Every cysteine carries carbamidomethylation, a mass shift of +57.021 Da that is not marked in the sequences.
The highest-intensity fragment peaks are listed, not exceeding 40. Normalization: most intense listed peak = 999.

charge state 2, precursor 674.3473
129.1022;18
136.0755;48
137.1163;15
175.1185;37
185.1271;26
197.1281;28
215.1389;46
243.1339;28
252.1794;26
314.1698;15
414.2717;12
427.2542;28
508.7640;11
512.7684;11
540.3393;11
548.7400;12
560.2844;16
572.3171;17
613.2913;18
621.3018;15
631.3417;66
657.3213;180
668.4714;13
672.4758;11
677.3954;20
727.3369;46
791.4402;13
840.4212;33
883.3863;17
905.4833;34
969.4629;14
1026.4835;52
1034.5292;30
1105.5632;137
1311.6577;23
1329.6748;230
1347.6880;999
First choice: ELAENNHILER[Label:13C(6)15N(4)] (0.99)
Molecular formula: C50[13C]6H92N14[15N]4O20
Mass error: -1.3 ppm
Explained intensity: 59%
Bond coverage: 9 of 10
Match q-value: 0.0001
Organism: Homo sapiens
Order taken from the database: E1-L2
Peak identities: {"185.1271": "y1+", "427.2542": "y3+", "540.3393": "y4+", "677.3954": "y5+", "791.4402": "y6+", "905.4833": "y7+", "1105.5632": "y9+", "243.1339": "b2+", "314.1698": "b3+", "1034.5292": "b9+", "508.7640": "b9-H2O++", "215.1389": "a2+", "1347.6880": "precursor+"}

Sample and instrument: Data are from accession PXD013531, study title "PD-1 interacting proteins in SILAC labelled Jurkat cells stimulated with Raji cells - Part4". Sample organism: Homo sapiens. Sample conditions: strain: Jurkat T cells with heavy-labelled Raji B cells; material: PD-1-OST affinity-purified complexes from cell lysate; extract: Strep-Tactin affinity purification. Digestion of the proteins employed trypsin. Mass spectrometer used: Orbitrap Fusion Lumos. Peaks come from MaxQuant's processed lists, in which most multiply charged fragments are given as 1+.